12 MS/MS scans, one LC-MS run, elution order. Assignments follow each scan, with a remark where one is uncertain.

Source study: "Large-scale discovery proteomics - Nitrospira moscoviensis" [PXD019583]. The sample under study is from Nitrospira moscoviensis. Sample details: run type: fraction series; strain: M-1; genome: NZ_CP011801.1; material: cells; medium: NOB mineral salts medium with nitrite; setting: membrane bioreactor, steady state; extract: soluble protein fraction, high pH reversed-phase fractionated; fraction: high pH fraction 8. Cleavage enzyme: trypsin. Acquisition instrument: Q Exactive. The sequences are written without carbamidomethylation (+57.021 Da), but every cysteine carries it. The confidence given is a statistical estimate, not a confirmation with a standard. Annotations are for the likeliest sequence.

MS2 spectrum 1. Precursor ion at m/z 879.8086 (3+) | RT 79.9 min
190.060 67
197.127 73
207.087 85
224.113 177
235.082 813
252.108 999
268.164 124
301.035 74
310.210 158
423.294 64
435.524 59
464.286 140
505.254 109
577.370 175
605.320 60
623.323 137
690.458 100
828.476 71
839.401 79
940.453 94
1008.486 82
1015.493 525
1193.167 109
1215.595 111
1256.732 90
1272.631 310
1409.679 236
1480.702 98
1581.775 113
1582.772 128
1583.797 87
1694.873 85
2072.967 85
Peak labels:
197.127 → PV internal
224.113 → a2
235.082 → b2-17
252.108 → b2
268.164 → PGL internal
310.210 → LPV internal
423.294 → LPVI internal
464.286 → PGLPV internal
505.254 → y4
577.370 → PGLPVI internal
828.476 → b8
1015.493 → y9
1272.631 → y12
1409.679 → y13
1581.775 → y15
1582.772 → y15 M+1
1694.873 → y16
Rank 1: NHPGLPVIILTAHGSIPNAVEAMQR at M+2 (90%)
Modifications: none
Organism: Nitrospira moscoviensis

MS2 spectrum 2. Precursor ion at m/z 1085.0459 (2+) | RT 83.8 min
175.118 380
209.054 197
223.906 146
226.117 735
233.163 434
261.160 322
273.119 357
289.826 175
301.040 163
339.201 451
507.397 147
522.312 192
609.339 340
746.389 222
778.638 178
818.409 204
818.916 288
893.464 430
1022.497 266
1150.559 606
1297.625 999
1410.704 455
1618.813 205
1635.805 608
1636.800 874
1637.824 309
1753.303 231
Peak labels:
175.118 → y1
226.117 → PQ internal
233.163 → a2
261.160 → b2
273.119 → TGN internal
339.201 → PQL internal
522.312 → y4
609.339 → y5
746.389 → y6
818.409 → y13^2
818.916 → y13^2 M+1
893.464 → y7
1022.497 → y8
1150.559 → y9
1297.625 → y10
1410.704 → y11
1618.813 → y13-17
1635.805 → y13
1636.800 → y13 M+1
Rank 1: FLTGNPQLFQEFHSAYLR at M+1 (98%)
Modifications: none
Organism: Nitrospira moscoviensis

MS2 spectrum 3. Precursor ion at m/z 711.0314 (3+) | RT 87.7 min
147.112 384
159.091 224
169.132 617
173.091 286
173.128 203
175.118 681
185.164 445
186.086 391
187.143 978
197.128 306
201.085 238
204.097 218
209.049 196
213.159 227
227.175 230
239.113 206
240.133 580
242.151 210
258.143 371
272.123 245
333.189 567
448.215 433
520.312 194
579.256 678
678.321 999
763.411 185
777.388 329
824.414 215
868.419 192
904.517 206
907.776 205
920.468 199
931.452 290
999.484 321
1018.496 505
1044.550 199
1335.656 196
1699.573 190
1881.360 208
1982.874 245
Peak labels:
159.091 → imm. W
169.132 → PV-28 internal
175.118 → y1
197.128 → PV internal
227.175 → LL internal
239.113 → TH internal
240.133 → b3-18
258.143 → b3
333.189 → y3
448.215 → y4
579.256 → y5
678.321 → y6
777.388 → y7
931.452 → y9
999.484 → b9
1018.496 → y10
1335.656 → y13
Rank 1: GSLLWTHFGISGPVVMDASR at M+1 (99%)
Modifications: none
Organism: Nitrospira moscoviensis

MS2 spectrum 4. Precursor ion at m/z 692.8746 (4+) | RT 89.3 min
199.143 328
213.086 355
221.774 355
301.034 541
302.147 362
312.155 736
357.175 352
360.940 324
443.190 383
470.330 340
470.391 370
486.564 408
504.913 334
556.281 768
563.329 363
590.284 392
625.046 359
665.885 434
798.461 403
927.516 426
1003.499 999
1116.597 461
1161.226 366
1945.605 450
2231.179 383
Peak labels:
312.155 → VPD internal
556.281 → PDVMI internal
563.329 → y4
798.461 → b8
1003.499 → y8
1116.597 → y9
Rank 1: AKATLEIAAQVPDVMIIPMPDYRPK at M+1 (60%); other (40%)

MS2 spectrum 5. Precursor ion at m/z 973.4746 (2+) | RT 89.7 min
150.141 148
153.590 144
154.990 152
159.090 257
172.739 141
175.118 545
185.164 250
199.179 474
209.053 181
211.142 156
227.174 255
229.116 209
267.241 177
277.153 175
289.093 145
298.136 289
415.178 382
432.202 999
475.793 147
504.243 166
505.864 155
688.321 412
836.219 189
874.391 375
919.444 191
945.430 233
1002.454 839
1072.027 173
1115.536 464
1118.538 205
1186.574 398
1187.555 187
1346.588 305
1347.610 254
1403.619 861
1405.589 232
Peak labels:
159.090 → imm. W
175.118 → y1
199.179 → a2
227.174 → b2
229.116 → LD internal
289.093 → GCA internal
415.178 → y3-17
432.202 → y3
688.321 → y6
874.391 → y7
945.430 → y8
1002.454 → y9
1115.536 → y10
1186.574 → y11
1346.588 → y12
1403.619 → y13
Rank 1: LLDSLGCALGAWNAAPCR at M+1 (99%)
Modifications: only the fixed ones
Organism: Nitrospira moscoviensis

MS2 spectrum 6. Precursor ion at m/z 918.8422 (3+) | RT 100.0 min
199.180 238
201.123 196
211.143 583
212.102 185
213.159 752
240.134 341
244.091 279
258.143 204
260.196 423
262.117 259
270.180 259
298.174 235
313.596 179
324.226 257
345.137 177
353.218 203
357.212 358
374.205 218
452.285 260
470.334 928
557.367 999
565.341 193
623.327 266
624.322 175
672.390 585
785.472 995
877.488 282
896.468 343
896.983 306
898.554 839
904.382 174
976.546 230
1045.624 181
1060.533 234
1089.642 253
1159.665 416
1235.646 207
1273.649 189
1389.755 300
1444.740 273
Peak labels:
201.123 → TV internal
211.143 → PI internal
213.159 → b2
240.134 → VGT-18 internal
244.091 → EN internal
258.143 → VGT internal
260.196 → y2
262.117 → NF internal
270.180 → b3
298.174 → SPI internal
324.226 → PIL internal
345.137 → TEN internal
353.218 → b4-18
357.212 → VGTV internal
452.285 → b5-18
470.334 → y4
557.367 → y5
672.390 → y6
785.472 → y7
898.554 → y8
976.546 → b10
1045.624 → y9
1089.642 → b11
1159.665 → y10
1389.755 → y12
Rank 1: IVGTVVVHNGLFQTENFIIDSPILK at M+1 (98%)
Modifications: none
Organism: Nitrospira moscoviensis

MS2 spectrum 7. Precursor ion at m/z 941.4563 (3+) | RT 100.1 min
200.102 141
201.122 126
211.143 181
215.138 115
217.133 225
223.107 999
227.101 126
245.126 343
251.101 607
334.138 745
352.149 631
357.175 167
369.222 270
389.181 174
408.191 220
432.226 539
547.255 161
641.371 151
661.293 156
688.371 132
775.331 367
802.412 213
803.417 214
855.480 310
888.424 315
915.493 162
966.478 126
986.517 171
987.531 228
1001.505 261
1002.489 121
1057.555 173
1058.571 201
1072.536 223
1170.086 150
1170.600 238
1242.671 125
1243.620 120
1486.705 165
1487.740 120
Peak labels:
217.133 → PF-28 internal
223.107 → a2
245.126 → PF internal
251.101 → b2
334.138 → b3-18
352.149 → b3
357.175 → DGIA internal
408.191 → PFY internal
432.226 → y4
547.255 → y5
661.293 → y6
775.331 → y7
888.424 → y8
1001.505 → y9
1072.536 → y10
1170.086 → y21^2
1486.705 → y14
Rank 1: SYTMPFYFGLKEDGIALINNDGPMK at M+1 (99%)
Modifications: none
Organism: Nitrospira moscoviensis

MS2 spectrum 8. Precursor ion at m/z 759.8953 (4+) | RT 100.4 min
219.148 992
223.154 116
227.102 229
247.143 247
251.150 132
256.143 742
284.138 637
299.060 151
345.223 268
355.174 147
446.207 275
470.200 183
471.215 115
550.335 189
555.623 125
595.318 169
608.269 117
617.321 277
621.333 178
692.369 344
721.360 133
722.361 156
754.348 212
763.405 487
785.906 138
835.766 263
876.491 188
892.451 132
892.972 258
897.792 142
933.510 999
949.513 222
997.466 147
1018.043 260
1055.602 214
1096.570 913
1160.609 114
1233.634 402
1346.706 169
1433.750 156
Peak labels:
219.148 → a2
223.154 → HI-28 internal
247.143 → b2
251.150 → HI internal
256.143 → PW-28 internal
284.138 → PW internal
345.223 → y3
355.174 → PWA internal
470.200 → PWAD internal
617.321 → y11^2
621.333 → y5
692.369 → y6
763.405 → y7
785.906 → y14^2
835.766 → y23^3
876.491 → y8
892.972 → y16^2
897.792 → y24^3
933.510 → y9
949.513 → y17^2
1018.043 → y18^2
1096.570 → y10
1233.634 → y11
1346.706 → y12
1433.750 → y13
Rank 1: FVPWADANVHILTHSLHYGLAAFEGIR at M+2 (75%); FVPWADAN(+0.98)VHILTHSLHYGLAAFEGIR at M+1 (25%)
Organism: Nitrospira moscoviensis

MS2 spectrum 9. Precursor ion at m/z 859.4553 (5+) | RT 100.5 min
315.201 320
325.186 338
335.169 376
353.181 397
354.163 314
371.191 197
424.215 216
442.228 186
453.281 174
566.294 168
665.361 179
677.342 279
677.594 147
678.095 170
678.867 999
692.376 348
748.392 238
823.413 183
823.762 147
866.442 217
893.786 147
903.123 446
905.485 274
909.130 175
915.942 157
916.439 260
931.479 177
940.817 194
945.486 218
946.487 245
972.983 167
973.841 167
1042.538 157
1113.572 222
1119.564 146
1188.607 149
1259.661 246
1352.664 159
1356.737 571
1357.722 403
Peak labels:
315.201 → y3
325.186 → PNL internal
353.181 → b3-18
354.163 → b3-17
371.191 → b3
424.215 → b4-18
442.228 → b4
453.281 → PNLK internal
566.294 → PPASVN internal
678.867 → y13^2
692.376 → y6
748.392 → b7-18
823.762 → y23^3
905.485 → y8
946.487 → b26^3
1119.564 → b21-17^2
1259.661 → y12
1356.737 → y13
Rank 1: QEIAPNLKPGSYLAFGHGFNIHFGQIVPPASVNVFMVAPK at M+1 (55%); other (45%)

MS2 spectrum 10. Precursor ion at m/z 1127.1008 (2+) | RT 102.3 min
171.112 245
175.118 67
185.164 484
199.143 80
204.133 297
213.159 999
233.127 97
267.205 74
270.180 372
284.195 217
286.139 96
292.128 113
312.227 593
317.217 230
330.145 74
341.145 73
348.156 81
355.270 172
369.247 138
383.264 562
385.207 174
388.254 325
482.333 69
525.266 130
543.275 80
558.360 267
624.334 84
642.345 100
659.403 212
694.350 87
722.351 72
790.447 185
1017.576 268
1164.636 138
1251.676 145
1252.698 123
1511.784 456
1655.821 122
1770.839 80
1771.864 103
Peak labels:
171.112 → VA internal
185.164 → a2
199.143 → VV internal
204.133 → y2
213.159 → b2
270.180 → VVA internal
286.139 → AVD internal
292.128 → SFG internal
312.227 → b3
317.217 → y3
330.145 → SPY-18 internal
348.156 → SPY internal
355.270 → a4
369.247 → VVAV internal
383.264 → b4
385.207 → VAVD internal
388.254 → y4
482.333 → b5
558.360 → y6
659.403 → y7
790.447 → y8
1017.576 → y11
1164.636 → y12
1251.676 → y13
1511.784 → y15
1655.821 → y17
Rank 1: IVVAVDGSPYSFGGLMTGLALGK at M+1 (99%)
Modifications: none
Organism: Nitrospira moscoviensis

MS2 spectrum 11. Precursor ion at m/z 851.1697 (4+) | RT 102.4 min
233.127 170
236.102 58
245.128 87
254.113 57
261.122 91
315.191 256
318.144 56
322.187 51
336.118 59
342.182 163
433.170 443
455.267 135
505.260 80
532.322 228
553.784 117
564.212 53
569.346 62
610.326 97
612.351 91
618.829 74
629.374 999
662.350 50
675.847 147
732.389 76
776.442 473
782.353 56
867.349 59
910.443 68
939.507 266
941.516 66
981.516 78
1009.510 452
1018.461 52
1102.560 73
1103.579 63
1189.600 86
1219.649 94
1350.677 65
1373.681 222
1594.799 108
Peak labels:
233.127 → PY-28 internal
245.128 → FP internal
261.122 → PY internal
315.191 → y5^2
318.144 → PYG internal
322.187 → y2
336.118 → YGD internal
342.182 → PIM internal
433.170 → PYGD internal
455.267 → PIML internal
505.260 → b9^2
532.322 → y4
553.784 → b10^2
610.326 → b11^2
612.351 → y5-17
629.374 → y5
675.847 → b12^2
732.389 → b13^2
776.442 → y6
910.443 → b8
939.507 → y7
981.516 → a9
1009.510 → b9
1102.560 → y8
1189.600 → y9
1219.649 → b11
1350.677 → b12
1373.681 → y11
1594.799 → b14
Rank 1: KVHIMEDGVPIMLMPYGDPSSYYFPPIFR at M+2 (99%)
Modifications: none
Organism: Nitrospira moscoviensis

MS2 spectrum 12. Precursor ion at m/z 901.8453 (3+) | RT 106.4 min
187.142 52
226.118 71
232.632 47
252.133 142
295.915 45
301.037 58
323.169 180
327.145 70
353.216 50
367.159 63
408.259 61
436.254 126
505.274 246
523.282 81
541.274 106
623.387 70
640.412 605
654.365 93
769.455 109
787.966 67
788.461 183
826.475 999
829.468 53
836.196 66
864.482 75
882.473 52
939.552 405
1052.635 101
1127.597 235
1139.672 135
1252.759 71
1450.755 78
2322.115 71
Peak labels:
226.118 → PGA internal
252.133 → PPG internal
323.169 → PPGA internal
327.145 → b3-18
353.216 → PLAA internal
367.159 → DPPG internal
436.254 → PPGAL internal
523.282 → PPGALS internal
541.274 → b5-18
623.387 → y6-17
640.412 → y6
654.365 → b6-18
769.455 → y7
787.966 → y16^2
788.461 → y16^2 M+1
826.475 → y8
882.473 → b8-17
939.552 → y9
1052.635 → y10
1127.597 → b10
1139.672 → y11
1252.759 → y12
Rank 1: WGTITINLLDPPGALSLLGEPLAALR at M+2 (90%)
Modifications: none
Organism: Nitrospira moscoviensis